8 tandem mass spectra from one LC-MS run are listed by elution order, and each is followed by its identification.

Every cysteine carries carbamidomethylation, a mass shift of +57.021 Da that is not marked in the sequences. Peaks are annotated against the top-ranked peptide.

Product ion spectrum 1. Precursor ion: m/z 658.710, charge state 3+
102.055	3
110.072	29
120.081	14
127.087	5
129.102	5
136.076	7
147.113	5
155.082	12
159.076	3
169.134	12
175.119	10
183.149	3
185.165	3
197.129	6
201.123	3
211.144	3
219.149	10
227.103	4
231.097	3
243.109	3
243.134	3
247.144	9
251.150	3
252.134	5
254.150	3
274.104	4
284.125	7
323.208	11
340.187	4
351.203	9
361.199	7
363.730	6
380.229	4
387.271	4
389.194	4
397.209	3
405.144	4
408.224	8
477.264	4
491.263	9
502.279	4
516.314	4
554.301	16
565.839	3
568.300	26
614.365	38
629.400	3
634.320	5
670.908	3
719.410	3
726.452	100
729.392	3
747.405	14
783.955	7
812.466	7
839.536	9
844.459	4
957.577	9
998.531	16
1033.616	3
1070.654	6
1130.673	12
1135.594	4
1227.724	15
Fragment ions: 102.055: imm E, 110.072: imm H, 127.087: a2, 155.082: b2, 169.134: int(PV-CO), 175.119: y1, 183.149: int(LP-CO), 197.129: int(PV), 211.144: int(LP), 227.103: int(PE), 243.134: int(EL), 251.150: int(HI), 252.134: b3, 254.150: int(GPV), 284.125: int(GPE), 323.208: a4, 340.187: int(PEL), 351.203: b4, 363.730: y6^2, 380.229: a5, 387.271: y3, 389.194: int(PPGH), 397.209: int(GPEL), 408.224: b5, 502.279: int(PPGHI), 516.314: y4, 565.839: y10^2, 568.300: b12^2, 614.365: y11^2, 629.400: y5, 634.320: b7, 670.908: y12^2, 719.410: a8, 726.452: y6, 729.392: b8-H2O, 747.405: b8, 783.955: y14^2, 812.466: y15^2, 839.536: y7, 844.459: b9, 998.531: b11, 1033.616: y9, 1130.673: y10, 1135.594: b12, 1227.724: y11
Candidates, best first:
* PGPVGPELPPGHIPIQ(+0.98)VIR, 99%
Bonds covered: 15 of 18
Protein: BAG family molecular chaperone regulator 3 (BAG3, O95817)
Order not shown by the fragments: P1-G2, P6-E7, V17-I18

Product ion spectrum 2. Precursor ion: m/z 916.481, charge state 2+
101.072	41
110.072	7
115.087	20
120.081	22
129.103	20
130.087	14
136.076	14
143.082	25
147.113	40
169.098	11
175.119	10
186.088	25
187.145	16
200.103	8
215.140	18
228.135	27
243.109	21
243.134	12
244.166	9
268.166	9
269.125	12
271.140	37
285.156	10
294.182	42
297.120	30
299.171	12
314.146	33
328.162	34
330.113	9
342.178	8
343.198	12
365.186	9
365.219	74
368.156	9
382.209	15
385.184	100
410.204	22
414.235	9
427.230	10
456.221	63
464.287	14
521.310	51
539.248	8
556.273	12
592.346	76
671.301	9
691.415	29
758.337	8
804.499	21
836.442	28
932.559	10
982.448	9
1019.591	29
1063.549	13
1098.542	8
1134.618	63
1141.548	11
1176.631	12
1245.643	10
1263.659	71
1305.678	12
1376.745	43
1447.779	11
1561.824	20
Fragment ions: 101.072: imm Q, 115.087: a1, 120.081: imm F, 129.103: y1-H2O, 130.087: y1-NH3, 143.082: b1, 147.113: y1, 186.088: int(QG), 215.140: int(LE-CO), 228.135: int(VAG), 243.109: int(QGG), 243.134: int(LE), 271.140: b2, 294.182: y2, 299.171: int(GGAL), 314.146: int(QGGA), 328.162: b3, 365.219: y3, 368.156: b4-NH3, 385.184: b4, 456.221: b5, 464.287: y4, 521.310: y5, 592.346: y6, 691.415: y7, 804.499: y8, 836.442: y17-H2O^2, 932.559: y9, 1019.591: y10, 1134.618: y11, 1141.548: b11, 1245.643: y12-H2O, 1263.659: y12, 1376.745: y13, 1447.779: y14, 1561.824: y16
Candidates, best first:
* (+43.01)-VQGGALEDSQLVAGVAFK, 99%
Bonds covered: 17 of 17
Protein: T-complex protein 1 subunit eta (CCT7, Q99832)
Order not shown by the fragments: none

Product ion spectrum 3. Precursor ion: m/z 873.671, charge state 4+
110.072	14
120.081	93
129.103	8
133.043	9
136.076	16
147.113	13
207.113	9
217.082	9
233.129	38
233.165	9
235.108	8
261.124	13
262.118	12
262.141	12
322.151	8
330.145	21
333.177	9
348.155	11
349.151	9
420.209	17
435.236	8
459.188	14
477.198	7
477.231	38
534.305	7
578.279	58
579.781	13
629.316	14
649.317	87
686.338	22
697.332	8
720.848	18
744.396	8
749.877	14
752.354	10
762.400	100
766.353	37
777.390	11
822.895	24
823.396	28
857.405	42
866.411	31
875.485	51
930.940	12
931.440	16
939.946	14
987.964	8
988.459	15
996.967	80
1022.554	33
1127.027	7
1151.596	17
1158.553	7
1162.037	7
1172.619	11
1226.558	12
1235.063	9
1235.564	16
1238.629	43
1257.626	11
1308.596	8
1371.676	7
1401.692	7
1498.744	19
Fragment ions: 110.072: imm H, 120.081: imm F, 129.103: y1-H2O, 133.043: imm C(cam), 136.076: imm Y, 147.113: y1, 207.113: int(SF-CO), 217.082: int(SE), 233.129: int(PY-CO), 235.108: int(SF), 261.124: int(PY), 262.118: int(FN), 262.141: y2, 322.151: b3, 330.145: int(PYS-H2O), 333.177: y3, 348.155: int(PYS), 349.151: int(SFN), 420.209: y4, 435.236: b4, 477.198: int(PYSE), 477.231: y5, 534.305: b5, 578.279: y6, 579.781: b11^2, 629.316: b12^2, 649.317: y7, 686.338: b13^2, 697.332: b19^3, 744.396: y8-H2O, 749.877: y14^2, 762.400: y8, 766.353: b14^2, 822.895: b15^2, 823.396: b15^2 iso1, 857.405: b16-H2O^2, 866.411: b16^2, 875.485: y9, 930.940: b17-H2O^2, 931.440: b17-NH3^2, 939.946: b17^2, 987.964: b18-H2O^2, 988.459: b18-NH3^2, 996.967: b18^2, 1022.554: y10, 1127.027: b20^2, 1151.596: y11, 1158.553: b11, 1162.037: b21-NH3^2, 1226.558: b22-NH3^2, 1235.063: b22^2, 1235.564: b22^2 iso1, 1238.629: y12, 1257.626: b12, 1308.596: b23^2, 1371.676: b13, 1401.692: y13, 1498.744: y14
Candidates, best first:
* PSHLVDAHTAEVNCLSFNPYSEFILATGSADK via the M+1 peak, 90%
Bonds covered: 24 of 31
Protein: Histone-binding protein RBBP7 (RBBP7, Q16576)
Order not shown by the fragments: P1-H3, D6-E11

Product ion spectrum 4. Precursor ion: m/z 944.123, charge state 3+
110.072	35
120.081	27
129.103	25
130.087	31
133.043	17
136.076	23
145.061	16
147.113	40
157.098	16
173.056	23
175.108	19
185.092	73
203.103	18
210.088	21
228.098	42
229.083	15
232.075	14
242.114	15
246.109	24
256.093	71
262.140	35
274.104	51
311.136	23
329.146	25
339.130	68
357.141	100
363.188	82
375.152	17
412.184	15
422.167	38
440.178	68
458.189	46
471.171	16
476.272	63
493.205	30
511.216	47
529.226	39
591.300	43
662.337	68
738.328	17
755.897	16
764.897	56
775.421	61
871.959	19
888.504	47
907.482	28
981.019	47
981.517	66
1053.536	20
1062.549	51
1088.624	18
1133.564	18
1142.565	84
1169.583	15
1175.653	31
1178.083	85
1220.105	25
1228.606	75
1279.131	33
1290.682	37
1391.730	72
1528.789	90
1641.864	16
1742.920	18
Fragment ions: 110.072: imm H, 120.081: imm F, 129.103: y1-H2O, 130.087: y1-NH3, 133.043: imm C(cam), 136.076: imm Y, 145.061: a2, 147.113: y1, 173.056: b2, 175.108: int(TT-CO), 185.092: int(TT-H2O), 203.103: int(TT), 232.075: int(AC), 246.109: a3, 256.093: b3-H2O, 262.140: y2, 274.104: b3, 357.141: b4-H2O, 363.188: y3, 375.152: b4, 458.189: b5-H2O, 471.171: int(CYF), 476.272: y4, 529.226: b6-H2O, 591.300: y5, 662.337: y6, 755.897: y14-H2O^2, 764.897: y14^2, 775.421: y7, 871.959: y16^2, 888.504: y8, 907.482: y17^2, 981.019: y18^2, 981.517: y18^2 iso1, 1053.536: y19-H2O^2, 1062.549: y19^2, 1088.624: y10, 1133.564: y20-H2O^2, 1142.565: y20^2, 1175.653: y11, 1178.083: y21^2, 1228.606: y22^2, 1279.131: y23^2, 1290.682: y12, 1391.730: y13, 1528.789: y14, 1641.864: y15, 1742.920: y16
Candidates, best first:
* N(+0.98)GTTTACYFATIHTDSSLLLADITDK, 99%
Bonds covered: 23 of 25
Protein: Guanine deaminase (GDA, Q9Y2T3)
Order not shown by the fragments: N1-G2, S17-L18

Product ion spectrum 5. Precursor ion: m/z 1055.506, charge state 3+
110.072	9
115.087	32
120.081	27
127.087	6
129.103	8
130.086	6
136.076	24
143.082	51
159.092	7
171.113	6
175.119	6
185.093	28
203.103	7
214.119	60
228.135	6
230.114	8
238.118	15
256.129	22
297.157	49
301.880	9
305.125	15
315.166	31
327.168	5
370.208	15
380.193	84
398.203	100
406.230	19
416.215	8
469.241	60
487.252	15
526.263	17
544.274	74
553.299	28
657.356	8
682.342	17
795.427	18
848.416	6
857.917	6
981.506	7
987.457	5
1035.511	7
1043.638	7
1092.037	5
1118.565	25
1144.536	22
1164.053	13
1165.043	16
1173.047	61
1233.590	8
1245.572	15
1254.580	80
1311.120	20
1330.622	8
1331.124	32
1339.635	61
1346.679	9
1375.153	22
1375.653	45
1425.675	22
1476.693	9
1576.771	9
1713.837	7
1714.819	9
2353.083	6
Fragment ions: 110.072: imm H, 115.087: a1, 120.081: imm F, 129.103: y1-H2O, 130.086: y1-NH3, 136.076: imm Y, 143.082: b1, 159.092: imm W, 171.113: int(GL), 185.093: int(TT-H2O), 203.103: int(TT), 214.119: b2, 228.135: int(NL), 230.114: int(TAG), 297.157: b3-H2O, 315.166: b3, 398.203: b4-H2O, 406.230: y4, 416.215: b4, 469.241: b5-H2O, 487.252: b5, 526.263: b6-H2O, 544.274: b6, 553.299: y5, 657.356: b7, 682.342: y6, 795.427: y7, 848.416: y14-H2O^2, 981.506: y8, 987.457: y16^2, 1118.565: y9, 1144.536: y19^2, 1164.053: y20-H2O^2, 1173.047: y20^2, 1233.590: y10, 1245.572: y21-H2O^2, 1254.580: y21^2, 1311.120: y22^2, 1330.622: y23-H2O^2, 1331.124: y23-NH3^2, 1339.635: y23^2, 1346.679: y11, 1375.153: y24^2, 1375.653: y24^2 iso1, 1425.675: y25^2, 1576.771: y13, 1713.837: y14
Candidates, best first:
* (+43.01)-VATTAGLYGSNLMEHTEIDHWLEFSATK, 99%
Bonds covered: 20 of 27
Protein: Bifunctional glutamate/proline--tRNA ligase (EPRS1, P07814)
Order not shown by the fragments: S10-L12, M13-E14, T16-E17, S25-K28

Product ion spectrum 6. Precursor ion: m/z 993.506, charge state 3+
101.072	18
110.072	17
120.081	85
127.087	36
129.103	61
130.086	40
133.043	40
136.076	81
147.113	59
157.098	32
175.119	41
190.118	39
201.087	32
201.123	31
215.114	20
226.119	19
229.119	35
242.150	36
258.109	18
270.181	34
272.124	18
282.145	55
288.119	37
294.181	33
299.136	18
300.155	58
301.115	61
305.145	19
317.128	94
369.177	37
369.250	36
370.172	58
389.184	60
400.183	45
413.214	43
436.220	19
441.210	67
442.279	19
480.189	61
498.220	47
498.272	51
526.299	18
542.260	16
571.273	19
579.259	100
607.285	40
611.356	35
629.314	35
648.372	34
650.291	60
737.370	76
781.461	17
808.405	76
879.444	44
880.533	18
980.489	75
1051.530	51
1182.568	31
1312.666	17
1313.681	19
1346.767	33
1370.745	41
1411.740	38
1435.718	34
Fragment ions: 120.081: imm F, 129.103: y1-H2O, 130.086: y1-NH3, 147.113: y1, 226.119: int(GPA), 270.181: int(VAV), 272.124: int(AAE), 282.145: int(EVA-H2O), 288.119: int(AES), 294.181: y2, 299.136: b3, 300.155: int(EVA), 370.172: b4, 413.214: a5, 441.210: b5, 498.272: y4, 542.260: b6, 611.356: y5, 781.461: y7, 880.533: y8, 1312.666: y12, 1411.740: y13
Candidates, best first:
* (+43.01)-TGPAATTLPDGAAAESLVESSEVAVIGFFK, 90%
Bonds covered: 12 of 29
Protein: Protein disulfide-isomerase (P4HB, P07237)
Order not shown by the fragments: T1-P3, T7-L17, E19-E22, A24-V25, G27-F28

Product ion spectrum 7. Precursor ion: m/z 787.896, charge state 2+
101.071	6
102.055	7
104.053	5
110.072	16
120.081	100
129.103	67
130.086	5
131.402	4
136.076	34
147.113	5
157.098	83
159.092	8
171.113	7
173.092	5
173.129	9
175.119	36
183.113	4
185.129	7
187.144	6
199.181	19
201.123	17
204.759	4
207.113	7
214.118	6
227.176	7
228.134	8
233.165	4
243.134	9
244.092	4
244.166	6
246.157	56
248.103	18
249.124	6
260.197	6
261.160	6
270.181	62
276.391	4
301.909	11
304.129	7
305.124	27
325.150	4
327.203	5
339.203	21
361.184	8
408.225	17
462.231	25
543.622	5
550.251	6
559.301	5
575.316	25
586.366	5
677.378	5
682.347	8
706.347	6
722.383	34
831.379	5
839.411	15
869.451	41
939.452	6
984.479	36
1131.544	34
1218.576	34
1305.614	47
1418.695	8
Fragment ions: 120.081: imm F, 129.103: a1, 157.098: b1, 173.129: int(LS-CO), 175.119: y1, 183.113: int(LS-H2O), 201.123: int(LS), 233.165: int(FL-CO), 246.157: y2, 261.160: int(FL), 270.181: b2, 339.203: b3-H2O, 361.184: y3, 462.231: y4, 575.316: y5, 706.347: b6, 722.383: y6, 869.451: y7, 984.479: y8, 1131.544: y9, 1218.576: y10, 1305.614: y11, 1418.695: y12
Candidates, best first:
* (+43.01)-LLSSFDFFLTDAR, 99%
Bonds covered: 12 of 12
Protein: Ribosomal L1 domain-containing protein 1 (RSL1D1, O76021)
Order not shown by the fragments: none

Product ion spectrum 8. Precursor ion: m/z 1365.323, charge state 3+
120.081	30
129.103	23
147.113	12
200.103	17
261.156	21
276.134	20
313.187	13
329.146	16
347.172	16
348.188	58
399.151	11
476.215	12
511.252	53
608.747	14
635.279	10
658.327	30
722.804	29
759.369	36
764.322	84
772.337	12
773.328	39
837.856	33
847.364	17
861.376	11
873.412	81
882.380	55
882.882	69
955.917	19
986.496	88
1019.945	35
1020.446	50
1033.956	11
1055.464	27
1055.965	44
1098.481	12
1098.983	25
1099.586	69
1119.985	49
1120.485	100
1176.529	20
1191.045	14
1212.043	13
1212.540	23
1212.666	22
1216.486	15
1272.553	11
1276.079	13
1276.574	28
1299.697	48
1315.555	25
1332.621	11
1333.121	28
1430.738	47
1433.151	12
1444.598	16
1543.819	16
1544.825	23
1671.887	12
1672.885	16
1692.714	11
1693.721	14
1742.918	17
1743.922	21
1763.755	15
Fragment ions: 120.081: imm F, 129.103: y1-H2O, 147.113: y1, 200.103: int(QA), 261.156: y2, 276.134: int(FQ), 313.187: int(IAQ), 329.146: int(QAE), 347.172: int(AFQ), 348.188: y3, 399.151: b3, 476.215: int(FQAE), 511.252: y4, 608.747: b10^2, 635.279: b5, 658.327: y5, 722.804: b12^2, 759.369: y6, 764.322: b13-H2O^2, 772.337: b6, 773.328: b13^2, 837.856: b14-H2O^2, 873.412: y7, 882.380: b15^2, 882.882: b15^2 iso1, 955.917: b16^2, 986.496: y8, 1019.945: b17^2, 1020.446: b17^2 iso1, 1055.464: b18^2, 1055.965: b18^2 iso1, 1099.586: y9, 1119.985: b19^2, 1120.485: b19^2 iso1, 1176.529: b20^2, 1212.043: b21^2, 1212.540: b21^2 iso1, 1212.666: y10, 1216.486: b10, 1276.079: b22^2, 1276.574: b22^2 iso1, 1299.697: y11, 1315.555: b11, 1332.621: b23^2, 1333.121: b23^2 iso1, 1430.738: y12, 1433.151: b25-NH3^2, 1444.598: b12, 1543.819: y13, 1544.825: y13 iso1, 1671.887: y14, 1672.885: y14 iso1, 1692.714: b14, 1693.721: b14 iso1, 1742.918: y15, 1743.922: y15 iso1, 1763.755: b15
Candidates, best first:
* (+43.01)-PEEVHHGEEEVETFAFQAEIAQLMSLIINTFYSNK, 99%
Bonds covered: 28 of 34
Protein: Heat shock protein HSP 90-beta (HSP90AB1, P08238)
Order not shown by the fragments: P1-E3, V4-H5, G7-E10

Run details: Biological source: Homo sapiens. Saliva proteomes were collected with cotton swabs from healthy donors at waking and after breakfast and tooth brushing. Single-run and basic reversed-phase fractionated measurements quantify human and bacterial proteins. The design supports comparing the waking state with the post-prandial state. Proteolytic enzyme: trypsin. Ions fragmented via HCD.